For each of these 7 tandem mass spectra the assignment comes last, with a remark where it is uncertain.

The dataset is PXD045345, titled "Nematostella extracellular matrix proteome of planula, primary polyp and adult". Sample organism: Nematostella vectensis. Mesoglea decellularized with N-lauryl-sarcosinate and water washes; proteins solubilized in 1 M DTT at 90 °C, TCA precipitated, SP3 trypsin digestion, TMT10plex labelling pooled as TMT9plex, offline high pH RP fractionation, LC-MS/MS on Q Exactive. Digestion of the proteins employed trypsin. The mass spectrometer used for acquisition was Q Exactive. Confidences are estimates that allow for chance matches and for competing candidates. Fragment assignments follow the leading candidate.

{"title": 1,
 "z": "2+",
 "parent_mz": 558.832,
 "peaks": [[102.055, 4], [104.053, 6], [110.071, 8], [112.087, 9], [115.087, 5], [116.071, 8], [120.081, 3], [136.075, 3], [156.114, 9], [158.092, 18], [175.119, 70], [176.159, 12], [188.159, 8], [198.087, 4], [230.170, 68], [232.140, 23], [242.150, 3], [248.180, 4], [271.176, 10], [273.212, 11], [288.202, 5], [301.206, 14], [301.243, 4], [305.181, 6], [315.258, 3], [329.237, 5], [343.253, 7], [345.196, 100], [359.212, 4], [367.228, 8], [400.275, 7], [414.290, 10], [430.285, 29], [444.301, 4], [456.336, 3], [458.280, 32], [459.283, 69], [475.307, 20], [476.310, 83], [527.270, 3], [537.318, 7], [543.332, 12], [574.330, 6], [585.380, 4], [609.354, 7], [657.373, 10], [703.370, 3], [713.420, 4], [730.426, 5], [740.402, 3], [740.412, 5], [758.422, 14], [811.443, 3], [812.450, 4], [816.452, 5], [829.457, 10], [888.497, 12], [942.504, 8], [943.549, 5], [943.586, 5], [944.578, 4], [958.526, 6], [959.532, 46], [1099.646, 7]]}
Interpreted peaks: 175.119 y1 +R, 288.202 y2 +L, 574.330 y5 +NTA, 703.370 y6 +E, 816.452 y7 +L, 301.206 b1 +[TMT6plex]-A, 414.290 b2 +L, 543.332 b3 +E, 657.373 b4 +N, 758.422 b5 +T, 829.457 b6 +A, 158.092 y1-17, 271.176 y2-17, 740.412 b5-18, 811.443 b6-18, 273.212 a1, 730.426 a5, 102.055 Imm-E, 112.087 Imm-R-17, 230.170 whole tag
Interpretation: [TMT6plex]-ALENTALR (0.95)
Monoisotopic mass: 1115.6502 Da
Measured neutral mass: 1115.649 Da

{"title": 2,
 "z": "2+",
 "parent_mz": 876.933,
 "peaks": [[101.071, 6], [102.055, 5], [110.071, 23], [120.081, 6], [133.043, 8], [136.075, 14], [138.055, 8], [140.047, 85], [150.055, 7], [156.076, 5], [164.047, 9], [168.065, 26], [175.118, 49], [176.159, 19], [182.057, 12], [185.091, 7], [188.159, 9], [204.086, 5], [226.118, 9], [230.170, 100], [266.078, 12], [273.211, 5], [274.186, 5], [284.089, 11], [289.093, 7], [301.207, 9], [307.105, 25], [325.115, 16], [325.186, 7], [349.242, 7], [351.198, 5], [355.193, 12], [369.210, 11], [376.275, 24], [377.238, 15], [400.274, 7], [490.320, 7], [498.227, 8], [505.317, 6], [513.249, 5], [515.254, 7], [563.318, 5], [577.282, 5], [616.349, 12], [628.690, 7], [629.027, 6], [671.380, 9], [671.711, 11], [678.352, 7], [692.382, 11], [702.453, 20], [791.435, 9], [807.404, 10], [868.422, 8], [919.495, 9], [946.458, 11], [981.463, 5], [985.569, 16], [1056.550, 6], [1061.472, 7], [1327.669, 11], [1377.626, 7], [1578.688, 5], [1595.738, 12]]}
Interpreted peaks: 175.118 y1 +R, 515.254 y4 +PQD, 946.458 y9, 1061.472 y10 +D, 377.238 b1 +[TMT6plex]-F, 490.320 b2 +L, 692.382 b4 +SD, 807.404 b5 +D, 981.463 b7 +SS, 498.227 y4-17, 349.242 a1, 868.422 precursor-17^2, 101.071 Imm-Q, 120.081 Imm-F, 230.170 whole tag
Interpretation: [TMT6plex]-FLSDDSSVASPQDR (0.90)
Monoisotopic mass: 1751.8529 Da
Measured neutral mass: 1751.851 Da

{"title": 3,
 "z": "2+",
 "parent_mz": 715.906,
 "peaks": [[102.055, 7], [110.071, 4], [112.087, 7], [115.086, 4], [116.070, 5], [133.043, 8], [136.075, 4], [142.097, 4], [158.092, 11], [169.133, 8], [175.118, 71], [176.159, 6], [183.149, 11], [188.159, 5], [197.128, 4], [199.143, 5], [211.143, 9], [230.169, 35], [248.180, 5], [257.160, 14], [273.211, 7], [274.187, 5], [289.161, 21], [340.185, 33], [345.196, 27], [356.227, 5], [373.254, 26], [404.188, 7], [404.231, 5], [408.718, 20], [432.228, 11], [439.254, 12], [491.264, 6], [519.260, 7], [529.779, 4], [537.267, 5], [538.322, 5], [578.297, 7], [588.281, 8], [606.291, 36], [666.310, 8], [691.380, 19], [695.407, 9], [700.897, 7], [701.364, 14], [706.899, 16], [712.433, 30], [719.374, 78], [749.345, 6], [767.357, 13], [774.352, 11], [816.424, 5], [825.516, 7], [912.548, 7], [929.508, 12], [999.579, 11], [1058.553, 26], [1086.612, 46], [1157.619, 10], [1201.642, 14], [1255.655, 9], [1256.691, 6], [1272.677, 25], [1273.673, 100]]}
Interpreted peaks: none made
Interpretation: unidentified
Measured neutral mass: 1429.797 Da

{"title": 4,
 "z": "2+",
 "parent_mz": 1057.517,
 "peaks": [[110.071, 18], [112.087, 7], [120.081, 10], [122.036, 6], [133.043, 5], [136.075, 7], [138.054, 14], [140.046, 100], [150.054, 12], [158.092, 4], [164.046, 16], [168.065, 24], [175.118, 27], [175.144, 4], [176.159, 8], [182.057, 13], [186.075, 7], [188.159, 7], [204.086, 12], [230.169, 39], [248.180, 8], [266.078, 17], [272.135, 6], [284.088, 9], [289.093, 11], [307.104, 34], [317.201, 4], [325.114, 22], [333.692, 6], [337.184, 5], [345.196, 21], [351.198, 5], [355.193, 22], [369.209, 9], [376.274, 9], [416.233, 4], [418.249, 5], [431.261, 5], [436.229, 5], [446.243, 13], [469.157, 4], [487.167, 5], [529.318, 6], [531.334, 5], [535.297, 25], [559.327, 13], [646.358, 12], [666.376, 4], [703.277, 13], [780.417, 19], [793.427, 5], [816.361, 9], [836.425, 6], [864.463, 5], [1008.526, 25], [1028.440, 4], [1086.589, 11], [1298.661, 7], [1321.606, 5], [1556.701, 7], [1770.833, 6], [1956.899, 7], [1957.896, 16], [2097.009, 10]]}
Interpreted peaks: 175.118 y1 +R, 436.229 y3 +FN, 535.297 y4 +V, 836.425 y7 +SVD, 1321.606 y12, 345.196 b1 +[TMT6plex]-D, 446.243 b2 +T, 559.327 b3 +L, 646.358 b4 +S, 793.427 b5 +F, 864.463 b6 +A, 158.092 y1-17, 272.135 y2-17, 317.201 a1, 418.249 a2, 531.334 a3, 112.087 Imm-R-17, 120.081 Imm-F, 230.169 whole tag
Interpretation: [TMT6plex]-DTLSFANNGESVDVFNR (0.98)
Monoisotopic mass: 2113.0279 Da
Measured neutral mass: 2113.019 Da

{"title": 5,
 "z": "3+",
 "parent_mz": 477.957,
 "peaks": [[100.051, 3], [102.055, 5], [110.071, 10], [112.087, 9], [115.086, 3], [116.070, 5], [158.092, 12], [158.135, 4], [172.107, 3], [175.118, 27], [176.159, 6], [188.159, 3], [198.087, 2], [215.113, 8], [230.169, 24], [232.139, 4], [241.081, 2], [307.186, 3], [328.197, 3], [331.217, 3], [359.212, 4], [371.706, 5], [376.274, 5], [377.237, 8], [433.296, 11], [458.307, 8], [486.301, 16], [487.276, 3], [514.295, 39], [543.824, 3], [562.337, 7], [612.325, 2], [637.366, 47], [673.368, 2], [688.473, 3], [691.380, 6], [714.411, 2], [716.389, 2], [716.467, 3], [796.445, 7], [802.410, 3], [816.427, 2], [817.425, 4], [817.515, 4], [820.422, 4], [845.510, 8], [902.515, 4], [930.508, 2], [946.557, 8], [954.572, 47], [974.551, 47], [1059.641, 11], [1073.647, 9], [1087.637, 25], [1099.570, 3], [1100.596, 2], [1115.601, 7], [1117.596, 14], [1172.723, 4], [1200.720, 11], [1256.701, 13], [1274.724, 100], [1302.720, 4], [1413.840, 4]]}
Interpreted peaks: 175.118 y1 +R, 232.139 y2 +G, 458.307 y4 +IL, 716.389 y6 +EE, 1073.647 y7 +K[TMT6plex], 359.212 b1 +[TMT6plex]-E, 716.467 b2 +K[TMT6plex], 845.510 b3 +E, 974.551 b4 +E, 1087.637 b5 +I, 1200.720 b6 +L, 158.092 y1-17, 215.113 y2-17, 328.197 y3-17, 331.217 a1, 688.473 a2, 817.515 a3, 946.557 a4, 1059.641 a5, 1172.723 a6, 102.055 Imm-E, 112.087 Imm-R-17, 230.169 whole tag
Interpretation: [TMT6plex]-EK[TMT6plex]EEILGR (0.95)
Monoisotopic mass: 1430.8499 Da
Measured neutral mass: 1430.849 Da

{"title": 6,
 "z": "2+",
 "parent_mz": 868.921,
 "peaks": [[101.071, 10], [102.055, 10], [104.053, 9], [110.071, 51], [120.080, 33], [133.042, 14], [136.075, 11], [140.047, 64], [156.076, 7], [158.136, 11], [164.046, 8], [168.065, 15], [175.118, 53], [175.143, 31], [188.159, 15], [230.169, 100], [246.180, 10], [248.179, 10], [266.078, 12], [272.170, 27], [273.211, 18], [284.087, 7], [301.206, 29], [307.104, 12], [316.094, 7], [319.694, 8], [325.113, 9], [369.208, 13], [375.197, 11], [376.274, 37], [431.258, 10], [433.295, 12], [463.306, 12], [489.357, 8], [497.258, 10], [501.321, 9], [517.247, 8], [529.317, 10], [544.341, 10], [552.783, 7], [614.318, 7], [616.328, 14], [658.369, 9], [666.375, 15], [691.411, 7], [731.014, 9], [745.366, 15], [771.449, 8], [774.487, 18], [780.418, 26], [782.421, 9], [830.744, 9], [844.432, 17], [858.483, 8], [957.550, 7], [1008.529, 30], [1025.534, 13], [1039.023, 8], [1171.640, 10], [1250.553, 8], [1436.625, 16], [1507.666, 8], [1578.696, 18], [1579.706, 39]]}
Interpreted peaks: 175.118 y1 +R, 375.197 y3 +AE, 1250.553 y10, 1436.625 y11 +W, 301.206 b1 +[TMT6plex]-A, 616.328 b3 +WE, 745.366 b4 +E, 844.432 b5 +V, 273.211 a1, 101.071 Imm-Q, 102.055 Imm-E, 120.080 Imm-F, 230.169 whole tag
Interpretation: [TMT6plex]-AWEEVFNQEAER (0.75); else something unlisted (0.25)
Measured neutral mass: 1735.827 Da

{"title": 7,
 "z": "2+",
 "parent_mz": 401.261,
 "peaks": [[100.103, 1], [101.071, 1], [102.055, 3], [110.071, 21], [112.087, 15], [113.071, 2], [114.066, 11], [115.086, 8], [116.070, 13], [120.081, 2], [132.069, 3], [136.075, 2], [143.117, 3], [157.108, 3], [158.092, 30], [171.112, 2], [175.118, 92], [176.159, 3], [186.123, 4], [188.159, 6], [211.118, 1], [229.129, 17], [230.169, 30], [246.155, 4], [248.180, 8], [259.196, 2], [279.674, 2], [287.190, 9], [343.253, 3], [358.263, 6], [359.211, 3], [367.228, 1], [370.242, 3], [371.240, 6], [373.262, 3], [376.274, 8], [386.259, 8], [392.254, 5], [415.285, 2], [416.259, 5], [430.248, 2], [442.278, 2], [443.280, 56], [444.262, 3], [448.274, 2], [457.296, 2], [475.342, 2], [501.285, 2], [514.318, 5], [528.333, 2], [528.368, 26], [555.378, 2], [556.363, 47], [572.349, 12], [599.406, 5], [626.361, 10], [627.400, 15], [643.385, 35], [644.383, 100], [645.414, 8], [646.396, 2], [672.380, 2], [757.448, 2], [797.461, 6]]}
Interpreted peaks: none made
Interpretation: unassigned
Measured neutral mass: 800.507 Da